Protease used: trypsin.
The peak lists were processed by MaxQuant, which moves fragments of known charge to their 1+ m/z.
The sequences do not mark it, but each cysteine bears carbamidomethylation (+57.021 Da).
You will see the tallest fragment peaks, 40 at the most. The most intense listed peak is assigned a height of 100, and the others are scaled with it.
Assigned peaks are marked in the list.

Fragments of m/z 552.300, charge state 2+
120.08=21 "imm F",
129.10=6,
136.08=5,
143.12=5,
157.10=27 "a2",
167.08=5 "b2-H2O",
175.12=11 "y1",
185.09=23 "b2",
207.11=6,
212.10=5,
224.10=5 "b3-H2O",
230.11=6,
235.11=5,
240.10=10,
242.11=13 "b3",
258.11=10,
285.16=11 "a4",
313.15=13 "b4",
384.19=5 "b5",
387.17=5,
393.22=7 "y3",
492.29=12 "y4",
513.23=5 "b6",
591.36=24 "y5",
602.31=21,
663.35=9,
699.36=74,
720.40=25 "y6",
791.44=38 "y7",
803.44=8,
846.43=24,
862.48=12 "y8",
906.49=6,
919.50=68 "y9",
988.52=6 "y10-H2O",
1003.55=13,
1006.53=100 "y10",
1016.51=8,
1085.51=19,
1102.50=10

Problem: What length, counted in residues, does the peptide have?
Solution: It has 11 residues.

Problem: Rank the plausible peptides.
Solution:
1) PSGAAEVVFAR (0.90)

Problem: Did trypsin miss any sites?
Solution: No missed cleavages.